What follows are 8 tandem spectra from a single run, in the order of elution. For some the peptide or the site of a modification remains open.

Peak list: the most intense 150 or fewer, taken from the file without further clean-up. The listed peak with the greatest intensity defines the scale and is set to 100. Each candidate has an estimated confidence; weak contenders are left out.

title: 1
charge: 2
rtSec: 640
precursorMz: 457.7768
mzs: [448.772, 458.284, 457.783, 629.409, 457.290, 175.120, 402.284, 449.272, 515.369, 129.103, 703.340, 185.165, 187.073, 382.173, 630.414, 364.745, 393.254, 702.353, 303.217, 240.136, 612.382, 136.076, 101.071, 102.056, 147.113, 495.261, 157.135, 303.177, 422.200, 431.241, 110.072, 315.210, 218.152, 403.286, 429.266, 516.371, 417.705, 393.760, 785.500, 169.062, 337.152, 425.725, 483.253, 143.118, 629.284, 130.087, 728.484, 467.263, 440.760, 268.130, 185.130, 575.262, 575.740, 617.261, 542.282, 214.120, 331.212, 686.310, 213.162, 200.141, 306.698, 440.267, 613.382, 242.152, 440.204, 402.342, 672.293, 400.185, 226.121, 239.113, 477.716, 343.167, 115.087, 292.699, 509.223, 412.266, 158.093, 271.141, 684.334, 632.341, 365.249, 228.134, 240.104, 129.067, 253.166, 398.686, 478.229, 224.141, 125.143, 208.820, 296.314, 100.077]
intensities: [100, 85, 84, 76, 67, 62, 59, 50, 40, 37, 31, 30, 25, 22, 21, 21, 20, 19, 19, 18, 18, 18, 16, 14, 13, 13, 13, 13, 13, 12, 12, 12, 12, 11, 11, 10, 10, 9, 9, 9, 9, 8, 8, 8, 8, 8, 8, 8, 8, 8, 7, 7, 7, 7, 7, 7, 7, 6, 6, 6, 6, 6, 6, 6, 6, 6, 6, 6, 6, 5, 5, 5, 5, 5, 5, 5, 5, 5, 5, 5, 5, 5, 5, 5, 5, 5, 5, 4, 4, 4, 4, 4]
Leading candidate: EGVNIVKR
Estimated confidence: near certain, 99%
Mods: none
Mass error: +5.0 ppm
Share of listed intensity explained: 49%
Backbone bonds with an ion: 7 of 7
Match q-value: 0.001
Ion assignments: 102.056 a1; 158.093 y1-NH3; 169.062 b2-H2O; 175.120 y1; 185.165 int(IV-CO); 187.073 b2; 200.141 int(NI-CO); 213.162 int(IV); 214.120 int(VN); 228.134 int(NI); 268.130 b3-H2O; 271.141 int(GVN); 303.217 y2; 306.698 y5-NH3²⁺; 315.210 y5²⁺; 364.745 y6²⁺; 365.249 y6²⁺+i; 382.173 b4-H2O; 393.254 y7²⁺; 400.185 b4; 402.284 y3; 403.286 y3+i; 448.772 precursor-H2O²⁺; 449.272 precursor-H2O²⁺+i; 495.261 b5-H2O; 515.369 y4; 516.371 y4+i; 612.382 y5-NH3; 613.382 y5-NH3+i; 629.409 y5; 630.414 y5+i; 728.484 y6; 785.500 y7

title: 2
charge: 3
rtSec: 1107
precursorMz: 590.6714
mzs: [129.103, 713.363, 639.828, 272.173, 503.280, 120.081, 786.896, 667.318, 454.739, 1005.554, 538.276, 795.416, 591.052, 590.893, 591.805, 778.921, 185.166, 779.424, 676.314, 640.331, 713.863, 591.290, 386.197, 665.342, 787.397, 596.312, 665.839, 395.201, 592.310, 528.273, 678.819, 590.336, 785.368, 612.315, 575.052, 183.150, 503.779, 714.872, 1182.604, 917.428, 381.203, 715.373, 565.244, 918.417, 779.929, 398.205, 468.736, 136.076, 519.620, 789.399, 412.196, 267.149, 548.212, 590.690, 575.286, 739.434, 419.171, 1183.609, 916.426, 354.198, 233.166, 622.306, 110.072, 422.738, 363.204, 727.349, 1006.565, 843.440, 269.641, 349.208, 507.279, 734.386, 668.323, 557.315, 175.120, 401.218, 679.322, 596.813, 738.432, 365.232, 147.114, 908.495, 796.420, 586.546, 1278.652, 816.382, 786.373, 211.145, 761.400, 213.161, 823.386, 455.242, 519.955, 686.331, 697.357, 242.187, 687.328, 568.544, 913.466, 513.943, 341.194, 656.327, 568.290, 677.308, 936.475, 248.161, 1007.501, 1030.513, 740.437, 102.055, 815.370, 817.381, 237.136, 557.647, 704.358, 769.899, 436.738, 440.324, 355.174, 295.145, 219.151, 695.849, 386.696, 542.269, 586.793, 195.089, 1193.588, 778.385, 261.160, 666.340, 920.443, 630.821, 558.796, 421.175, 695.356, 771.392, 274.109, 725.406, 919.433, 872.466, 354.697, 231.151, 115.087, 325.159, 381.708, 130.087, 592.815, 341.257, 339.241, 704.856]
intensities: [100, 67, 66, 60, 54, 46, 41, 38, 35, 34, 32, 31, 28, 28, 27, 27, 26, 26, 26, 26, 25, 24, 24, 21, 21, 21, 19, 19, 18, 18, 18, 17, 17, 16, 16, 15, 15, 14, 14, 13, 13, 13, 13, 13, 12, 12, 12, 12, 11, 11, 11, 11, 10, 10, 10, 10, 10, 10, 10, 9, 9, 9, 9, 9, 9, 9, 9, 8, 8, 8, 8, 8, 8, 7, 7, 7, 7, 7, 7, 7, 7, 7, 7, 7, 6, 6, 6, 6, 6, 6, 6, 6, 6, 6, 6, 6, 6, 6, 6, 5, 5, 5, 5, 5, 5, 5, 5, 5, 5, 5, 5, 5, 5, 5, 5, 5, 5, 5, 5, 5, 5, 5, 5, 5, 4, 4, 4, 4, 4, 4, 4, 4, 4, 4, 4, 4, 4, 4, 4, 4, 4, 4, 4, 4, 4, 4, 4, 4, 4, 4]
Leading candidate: VLKVFPTAKYDSATTK as its M+1 isotope
Estimated confidence: near certain, 98%
Mods: none
Share of listed intensity explained: 24%
Backbone bonds with an ion: 12 of 15
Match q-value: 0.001
Ion assignments: 120.081 imm(F); 129.103 y1-H2O; 130.087 y1-NH3; 136.076 imm(Y); 147.114 y1; 185.166 a2; 213.161 b2; 248.161 y2; 341.257 b3; 349.208 y3; 440.324 b4; 507.279 y5; 519.620 y14³⁺; 519.955 y14³⁺+i; 557.315 y15³⁺; 557.647 y15³⁺+i; 590.336 precursor³⁺; 622.306 y6; 656.327 y12-H2O²⁺; 665.342 y12²⁺; 665.839 y12²⁺+i; 666.340 y12²⁺+2i; 778.921 y14²⁺; 779.424 y14²⁺+i; 779.929 y14²⁺+2i; 785.368 y7; 786.373 y7+i; 913.466 y8; 1182.604 y11; 1183.609 y11+i

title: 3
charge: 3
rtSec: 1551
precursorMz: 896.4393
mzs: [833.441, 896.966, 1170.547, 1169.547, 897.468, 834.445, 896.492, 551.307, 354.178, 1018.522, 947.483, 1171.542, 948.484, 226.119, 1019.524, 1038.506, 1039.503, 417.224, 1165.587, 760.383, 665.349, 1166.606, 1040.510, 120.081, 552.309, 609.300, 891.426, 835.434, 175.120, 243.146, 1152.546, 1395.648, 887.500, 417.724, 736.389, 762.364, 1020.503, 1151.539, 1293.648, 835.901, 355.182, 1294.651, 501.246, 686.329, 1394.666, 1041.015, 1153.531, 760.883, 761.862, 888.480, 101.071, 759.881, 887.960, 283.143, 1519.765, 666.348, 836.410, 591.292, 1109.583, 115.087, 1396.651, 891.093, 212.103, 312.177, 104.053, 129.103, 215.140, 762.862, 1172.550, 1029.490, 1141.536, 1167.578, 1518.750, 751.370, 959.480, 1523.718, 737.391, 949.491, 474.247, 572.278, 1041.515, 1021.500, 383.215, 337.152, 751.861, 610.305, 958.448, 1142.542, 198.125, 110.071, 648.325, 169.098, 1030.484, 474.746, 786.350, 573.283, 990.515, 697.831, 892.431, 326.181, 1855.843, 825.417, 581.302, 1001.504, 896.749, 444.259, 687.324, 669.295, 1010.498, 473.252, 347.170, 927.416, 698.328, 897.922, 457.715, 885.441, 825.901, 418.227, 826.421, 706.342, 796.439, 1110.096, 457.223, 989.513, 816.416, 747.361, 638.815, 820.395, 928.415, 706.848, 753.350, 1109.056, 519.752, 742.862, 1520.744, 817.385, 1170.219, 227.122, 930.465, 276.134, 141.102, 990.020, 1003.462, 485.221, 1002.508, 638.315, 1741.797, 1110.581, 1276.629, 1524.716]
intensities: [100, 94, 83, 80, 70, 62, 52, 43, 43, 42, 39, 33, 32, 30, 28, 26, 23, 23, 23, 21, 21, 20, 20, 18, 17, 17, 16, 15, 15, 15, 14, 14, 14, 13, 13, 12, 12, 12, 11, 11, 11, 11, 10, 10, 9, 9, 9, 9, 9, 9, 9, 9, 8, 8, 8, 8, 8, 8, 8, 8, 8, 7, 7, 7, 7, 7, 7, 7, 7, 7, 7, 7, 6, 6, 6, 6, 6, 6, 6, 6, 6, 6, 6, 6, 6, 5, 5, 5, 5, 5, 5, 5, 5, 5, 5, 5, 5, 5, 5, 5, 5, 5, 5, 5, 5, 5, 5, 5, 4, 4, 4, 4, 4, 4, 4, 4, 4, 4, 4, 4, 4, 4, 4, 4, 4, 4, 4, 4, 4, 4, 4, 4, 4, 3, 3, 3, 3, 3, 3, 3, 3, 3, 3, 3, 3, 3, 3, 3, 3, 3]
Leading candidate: ELAASHPNAFMPQQFANPANPAAHR
Estimated confidence: near certain, 99%
Mods: none
Mass error: +5.1 ppm
Share of listed intensity explained: 66%
Backbone bonds with an ion: 16 of 24
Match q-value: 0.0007
Ion assignments: 101.071 imm(Q); 104.053 imm(M); 110.071 imm(H); 120.081 imm(F); 141.102 int(PA-CO); 169.098 int(PA); 175.120 y1; 198.125 int(PQ-CO); 212.103 int(PN); 215.140 a2; 226.119 int(PQ); 227.122 int(PQ)+i; 276.134 int(QF); 283.143 int(PNA); 312.177 y2; 347.170 int(QFA); 354.178 int(PQQ); 355.182 int(PQQ)+i; 383.215 y3; 417.224 y8²⁺; 417.724 y8²⁺+i; 418.227 y8²⁺+2i; 474.247 y9²⁺; 474.746 y9²⁺+i; 485.221 int(MPQQ); 501.246 y10-NH3²⁺; 519.752 b10²⁺; 551.307 y5; 552.309 y5+i; 581.302 a6; 591.292 b6-H2O; 609.300 b6; 610.305 b6+i; 638.815 y12-NH3²⁺; 648.325 y6-NH3; 665.349 y6; 666.348 y6+i; 686.329 int(PQQFAN); 697.831 b13²⁺; 698.328 b13²⁺+i; 736.389 y7; 737.391 y7+i; 751.370 y14-NH3²⁺; 753.350 b14-NH3²⁺; 759.881 y14²⁺; 761.862 b14²⁺; 762.364 b14²⁺+i; 762.862 b14²⁺+2i; 816.416 y8-NH3; 820.395 b8; 833.441 y8; 834.445 y8+i; 891.426 b9; 892.431 b9+i; 930.465 y9-NH3; 947.483 y9; 948.484 y9+i; 949.491 y9+2i; 1001.504 y10-NH3; 1002.508 y10-NH3+i; 1003.462 b19-NH3²⁺; 1018.522 y10; 1019.524 y10+i; 1020.503 b10-H2O; 1021.500 b10-H2O+i; 1038.506 b10; 1039.503 b10+i; 1040.510 b10+2i; 1041.515 b10+3i; 1151.539 b11-H2O; 1152.546 b11-H2O+i; 1165.587 y11; 1169.547 b11; 1170.547 b11+i; 1171.542 b11+2i; 1172.550 b11+3i; 1276.629 y12-NH3; 1293.648 y12; 1294.651 y12+i; 1394.666 b13; 1518.750 y14; 1519.765 y14+i

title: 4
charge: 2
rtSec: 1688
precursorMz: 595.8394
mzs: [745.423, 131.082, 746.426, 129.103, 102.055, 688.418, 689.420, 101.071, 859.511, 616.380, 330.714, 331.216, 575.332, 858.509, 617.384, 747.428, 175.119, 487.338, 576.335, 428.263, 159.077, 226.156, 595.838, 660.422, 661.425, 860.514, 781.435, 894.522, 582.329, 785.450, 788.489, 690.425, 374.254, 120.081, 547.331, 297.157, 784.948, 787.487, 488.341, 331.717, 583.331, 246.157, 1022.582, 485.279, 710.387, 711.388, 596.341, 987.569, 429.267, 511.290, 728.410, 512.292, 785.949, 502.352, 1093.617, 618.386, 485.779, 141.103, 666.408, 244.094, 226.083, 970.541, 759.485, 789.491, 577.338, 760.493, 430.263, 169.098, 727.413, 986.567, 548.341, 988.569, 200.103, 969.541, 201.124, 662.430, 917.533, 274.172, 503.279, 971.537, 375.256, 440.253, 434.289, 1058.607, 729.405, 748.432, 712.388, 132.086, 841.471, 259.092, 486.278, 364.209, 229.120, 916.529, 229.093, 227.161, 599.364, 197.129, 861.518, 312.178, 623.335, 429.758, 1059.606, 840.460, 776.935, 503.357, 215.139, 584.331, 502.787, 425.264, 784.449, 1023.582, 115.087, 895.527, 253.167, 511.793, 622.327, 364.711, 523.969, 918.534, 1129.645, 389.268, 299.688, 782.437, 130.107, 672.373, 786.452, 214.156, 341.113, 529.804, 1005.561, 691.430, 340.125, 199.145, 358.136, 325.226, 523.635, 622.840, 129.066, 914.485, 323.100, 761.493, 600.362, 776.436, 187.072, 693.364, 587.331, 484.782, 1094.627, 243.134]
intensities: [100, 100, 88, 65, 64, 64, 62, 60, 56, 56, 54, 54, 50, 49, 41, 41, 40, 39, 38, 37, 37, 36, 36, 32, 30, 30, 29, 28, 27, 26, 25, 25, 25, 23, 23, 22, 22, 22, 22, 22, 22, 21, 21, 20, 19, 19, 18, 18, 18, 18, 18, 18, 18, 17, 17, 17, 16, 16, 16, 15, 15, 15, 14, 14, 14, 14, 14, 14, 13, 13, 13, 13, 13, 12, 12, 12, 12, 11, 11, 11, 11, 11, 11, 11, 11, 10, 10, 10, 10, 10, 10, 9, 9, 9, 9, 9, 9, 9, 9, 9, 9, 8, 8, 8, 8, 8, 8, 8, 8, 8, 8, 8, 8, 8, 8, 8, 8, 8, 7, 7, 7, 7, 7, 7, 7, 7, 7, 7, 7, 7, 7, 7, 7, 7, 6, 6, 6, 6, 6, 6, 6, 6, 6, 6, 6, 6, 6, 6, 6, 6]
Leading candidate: PAQLDQLLHR
Estimated confidence: very likely, 90%
Mods: none
Mass error: +6.3 ppm
Share of listed intensity explained: 14%
Backbone bonds with an ion: 8 of 9
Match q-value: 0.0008
Ion assignments: 101.071 imm(Q); 141.103 a2; 169.098 b2; 175.119 y1; 297.157 b3; 312.178 y2; 425.264 y3; 502.787 y8-H2O²⁺; 503.279 y8-NH3²⁺; 587.331 precursor-NH3²⁺; 595.838 precursor²⁺; 596.341 precursor²⁺+i; 666.408 y5; 781.435 y6; 782.437 y6+i; 894.522 y7; 895.527 y7+i; 1005.561 y8-NH3; 1022.582 y8; 1023.582 y8+i; 1093.617 y9; 1094.627 y9+i

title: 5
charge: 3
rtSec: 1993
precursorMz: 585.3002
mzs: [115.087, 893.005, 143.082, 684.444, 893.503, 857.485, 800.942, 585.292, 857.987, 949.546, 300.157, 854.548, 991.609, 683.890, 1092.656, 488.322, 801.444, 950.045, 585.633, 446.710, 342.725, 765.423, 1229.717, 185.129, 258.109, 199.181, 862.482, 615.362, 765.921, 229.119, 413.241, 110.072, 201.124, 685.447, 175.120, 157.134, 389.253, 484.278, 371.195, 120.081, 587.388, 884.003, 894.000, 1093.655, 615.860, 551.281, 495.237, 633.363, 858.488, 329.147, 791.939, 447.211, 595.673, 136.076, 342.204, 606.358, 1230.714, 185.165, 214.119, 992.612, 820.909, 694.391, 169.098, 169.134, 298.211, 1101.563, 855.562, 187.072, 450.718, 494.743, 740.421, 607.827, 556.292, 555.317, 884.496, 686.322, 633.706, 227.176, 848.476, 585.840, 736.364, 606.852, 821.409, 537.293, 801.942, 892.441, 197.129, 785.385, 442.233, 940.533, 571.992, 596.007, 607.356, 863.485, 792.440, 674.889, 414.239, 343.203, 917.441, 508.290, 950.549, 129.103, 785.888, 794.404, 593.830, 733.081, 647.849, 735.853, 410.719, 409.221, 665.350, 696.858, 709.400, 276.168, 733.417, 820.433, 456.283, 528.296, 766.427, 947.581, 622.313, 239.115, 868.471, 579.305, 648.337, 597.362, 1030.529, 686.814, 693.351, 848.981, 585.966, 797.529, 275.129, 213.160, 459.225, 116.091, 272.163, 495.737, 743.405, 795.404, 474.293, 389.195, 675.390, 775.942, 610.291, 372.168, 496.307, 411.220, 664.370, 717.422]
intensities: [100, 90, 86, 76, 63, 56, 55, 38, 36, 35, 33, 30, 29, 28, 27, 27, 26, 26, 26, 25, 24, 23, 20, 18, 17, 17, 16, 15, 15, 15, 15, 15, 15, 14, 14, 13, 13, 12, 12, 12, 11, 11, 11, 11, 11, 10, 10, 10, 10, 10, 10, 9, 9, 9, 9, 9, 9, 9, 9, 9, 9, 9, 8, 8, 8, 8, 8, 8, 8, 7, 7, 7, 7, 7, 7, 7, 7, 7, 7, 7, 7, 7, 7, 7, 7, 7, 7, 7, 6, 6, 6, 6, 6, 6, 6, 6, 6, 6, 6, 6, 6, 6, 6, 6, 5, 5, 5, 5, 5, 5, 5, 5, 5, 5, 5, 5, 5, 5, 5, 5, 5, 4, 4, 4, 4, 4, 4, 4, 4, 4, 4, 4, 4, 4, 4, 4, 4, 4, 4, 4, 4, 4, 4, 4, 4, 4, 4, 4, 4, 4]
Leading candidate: LAVVLAGDDPASVVYAR plus a calcium ion in place of two protons (+37.947 Da), site not determined
Estimated confidence: toss-up, 40%
Ion assignments: 136.076 imm(Y); 157.134 a2; 175.120 y1; 185.129 b2; 409.221 y3; 508.290 y4; 686.322 y13²⁺; 694.391 y6; 735.853 y14²⁺; 765.423 y7; 766.427 y7+i; 785.385 y15²⁺; 785.888 y15²⁺+i; 820.909 y16²⁺; 821.409 y16²⁺+i; 862.482 y8; 863.485 y8+i

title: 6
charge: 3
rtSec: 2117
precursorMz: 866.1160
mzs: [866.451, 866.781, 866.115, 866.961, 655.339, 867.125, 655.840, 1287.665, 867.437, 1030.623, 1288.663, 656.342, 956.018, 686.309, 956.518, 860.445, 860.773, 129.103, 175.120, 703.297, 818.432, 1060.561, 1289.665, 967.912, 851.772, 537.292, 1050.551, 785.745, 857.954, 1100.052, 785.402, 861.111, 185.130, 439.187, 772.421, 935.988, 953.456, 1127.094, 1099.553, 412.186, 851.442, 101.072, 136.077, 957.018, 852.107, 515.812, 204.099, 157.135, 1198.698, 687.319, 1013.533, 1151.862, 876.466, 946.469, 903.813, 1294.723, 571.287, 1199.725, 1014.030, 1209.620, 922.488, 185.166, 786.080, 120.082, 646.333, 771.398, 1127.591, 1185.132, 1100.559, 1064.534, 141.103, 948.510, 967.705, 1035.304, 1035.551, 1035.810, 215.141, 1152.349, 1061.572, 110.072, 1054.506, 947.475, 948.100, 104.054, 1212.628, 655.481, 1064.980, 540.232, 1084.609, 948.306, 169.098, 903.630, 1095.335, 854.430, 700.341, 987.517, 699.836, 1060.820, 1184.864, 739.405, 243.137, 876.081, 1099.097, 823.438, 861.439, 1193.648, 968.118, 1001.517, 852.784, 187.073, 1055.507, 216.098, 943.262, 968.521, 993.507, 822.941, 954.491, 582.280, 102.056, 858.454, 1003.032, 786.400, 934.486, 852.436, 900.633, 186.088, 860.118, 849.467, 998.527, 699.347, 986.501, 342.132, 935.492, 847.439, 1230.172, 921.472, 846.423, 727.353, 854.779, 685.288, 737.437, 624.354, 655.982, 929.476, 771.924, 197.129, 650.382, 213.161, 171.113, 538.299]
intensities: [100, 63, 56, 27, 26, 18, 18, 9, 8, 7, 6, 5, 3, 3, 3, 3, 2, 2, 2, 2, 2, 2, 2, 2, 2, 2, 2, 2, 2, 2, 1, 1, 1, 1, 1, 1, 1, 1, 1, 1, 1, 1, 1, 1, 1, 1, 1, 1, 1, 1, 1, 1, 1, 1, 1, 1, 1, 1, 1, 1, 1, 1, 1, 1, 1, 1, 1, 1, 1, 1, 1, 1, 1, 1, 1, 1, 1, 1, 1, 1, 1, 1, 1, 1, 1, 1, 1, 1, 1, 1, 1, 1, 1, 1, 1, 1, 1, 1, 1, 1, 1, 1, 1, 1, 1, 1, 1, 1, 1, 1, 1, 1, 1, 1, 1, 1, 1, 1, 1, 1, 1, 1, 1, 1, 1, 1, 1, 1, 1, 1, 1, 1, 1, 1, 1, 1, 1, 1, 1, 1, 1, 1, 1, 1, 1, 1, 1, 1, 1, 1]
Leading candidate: unassigned

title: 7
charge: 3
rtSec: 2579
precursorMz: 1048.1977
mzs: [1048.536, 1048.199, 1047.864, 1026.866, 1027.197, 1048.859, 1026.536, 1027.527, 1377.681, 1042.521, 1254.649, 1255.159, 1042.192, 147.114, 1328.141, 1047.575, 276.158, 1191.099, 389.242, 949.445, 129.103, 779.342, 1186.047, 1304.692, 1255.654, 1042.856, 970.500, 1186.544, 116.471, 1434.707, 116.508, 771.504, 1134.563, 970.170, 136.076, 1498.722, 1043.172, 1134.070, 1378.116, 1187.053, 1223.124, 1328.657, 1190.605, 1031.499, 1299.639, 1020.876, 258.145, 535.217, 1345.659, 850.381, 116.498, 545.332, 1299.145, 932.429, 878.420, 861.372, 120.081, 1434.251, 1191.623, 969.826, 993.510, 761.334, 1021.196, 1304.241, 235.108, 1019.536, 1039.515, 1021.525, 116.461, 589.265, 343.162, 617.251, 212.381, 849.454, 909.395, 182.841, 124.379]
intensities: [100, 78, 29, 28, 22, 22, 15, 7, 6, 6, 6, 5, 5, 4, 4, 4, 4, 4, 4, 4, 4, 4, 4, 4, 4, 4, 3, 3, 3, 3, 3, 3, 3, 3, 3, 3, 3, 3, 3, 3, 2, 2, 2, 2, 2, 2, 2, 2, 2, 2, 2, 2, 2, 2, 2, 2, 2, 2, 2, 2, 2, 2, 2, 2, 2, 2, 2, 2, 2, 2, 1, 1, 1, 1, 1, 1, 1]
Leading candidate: YAGNEVKIDDEEYLIM[+15.9949]READILGVIEK as its M+1 isotope
Estimated confidence: very likely, 90%
Mods: oxidation on M16
Share of listed intensity explained: 76%
Backbone bonds with an ion: 11 of 26
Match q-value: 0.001
Ion assignments: 129.103 y1-H2O; 136.076 imm(Y); 147.114 y1; 235.108 b2; 258.145 y2-H2O; 276.158 y2; 343.162 int(NEV); 389.242 y3; 535.217 b5; 545.332 y5; 617.251 b6-NH3; 771.504 y7; 969.826 y25³⁺; 993.510 y26³⁺; 1026.536 precursor-CH4SO³⁺; 1026.866 precursor-CH4SO³⁺+i; 1027.197 precursor-CH4SO³⁺+2i; 1027.527 precursor-CH4SO³⁺+3i; 1042.192 precursor-NH3³⁺; 1042.521 precursor-NH3³⁺+i; 1042.856 precursor-NH3³⁺+2i; 1047.864 precursor³⁺; 1048.199 precursor³⁺+i; 1048.536 precursor³⁺+2i; 1134.070 y19²⁺; 1134.563 y19²⁺+i; 1186.047 b20²⁺; 1186.544 b20²⁺+i; 1187.053 b20²⁺+2i; 1190.605 y20²⁺; 1191.099 y20²⁺+i; 1254.649 y21²⁺; 1255.159 y21²⁺+i; 1255.654 y21²⁺+2i; 1299.145 b22²⁺; 1299.639 b22²⁺+i

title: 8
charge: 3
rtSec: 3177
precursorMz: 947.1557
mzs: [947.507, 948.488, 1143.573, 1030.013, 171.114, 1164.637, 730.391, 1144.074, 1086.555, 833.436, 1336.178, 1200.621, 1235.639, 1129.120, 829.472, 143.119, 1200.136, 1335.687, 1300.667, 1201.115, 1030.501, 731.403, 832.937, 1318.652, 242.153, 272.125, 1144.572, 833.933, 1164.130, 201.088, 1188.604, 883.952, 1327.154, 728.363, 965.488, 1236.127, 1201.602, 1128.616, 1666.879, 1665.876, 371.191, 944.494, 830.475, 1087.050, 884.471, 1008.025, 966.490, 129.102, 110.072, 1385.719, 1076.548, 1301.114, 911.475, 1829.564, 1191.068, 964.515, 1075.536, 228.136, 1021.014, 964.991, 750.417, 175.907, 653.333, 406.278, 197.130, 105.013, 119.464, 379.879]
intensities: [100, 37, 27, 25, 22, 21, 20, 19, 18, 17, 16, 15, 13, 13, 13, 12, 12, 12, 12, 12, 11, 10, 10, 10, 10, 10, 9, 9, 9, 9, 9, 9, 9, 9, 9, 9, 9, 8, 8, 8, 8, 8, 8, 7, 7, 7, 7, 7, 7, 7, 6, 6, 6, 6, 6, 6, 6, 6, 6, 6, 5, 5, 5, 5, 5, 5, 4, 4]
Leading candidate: AVAEALNLEYTPLHE[+14.0157]VMDVPVDLMR
Estimated confidence: long shot, 35%
Ion assignments: 110.072 imm(H); 143.119 a2; 171.114 b2; 242.153 b3; 272.125 int(AEA); 371.191 b4; 730.391 y6; 829.472 y7; 830.475 y7+i; 832.937 y14²⁺; 833.436 b15²⁺; 833.933 b15²⁺+i; 911.475 b9; 944.494 y8; 964.991 y16²⁺; 965.488 y16²⁺+i; 1021.014 y17-NH3²⁺; 1075.536 y9; 1076.548 y9+i; 1385.719 b13; 1665.876 b15; 1666.879 b15+i

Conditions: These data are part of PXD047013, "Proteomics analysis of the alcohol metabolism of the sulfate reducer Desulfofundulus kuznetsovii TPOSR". Taxon: Desulfofundulus sp. TPOSR. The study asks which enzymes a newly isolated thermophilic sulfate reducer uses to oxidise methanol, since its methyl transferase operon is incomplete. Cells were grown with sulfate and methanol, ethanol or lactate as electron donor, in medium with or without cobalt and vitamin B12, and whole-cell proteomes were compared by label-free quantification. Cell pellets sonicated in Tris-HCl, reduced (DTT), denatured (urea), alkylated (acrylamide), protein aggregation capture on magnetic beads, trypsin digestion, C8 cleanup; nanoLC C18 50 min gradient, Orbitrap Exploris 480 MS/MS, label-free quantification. Sample details: strain: TPOSR (DSM 110707); genome: GCF_011393055.1; material: cells; treatment: lactate (20 mM) as electron donor; time: mid-exponential phase. Cleavage enzyme: trypsin. Run on Orbitrap Exploris 480, fragmented with HCD.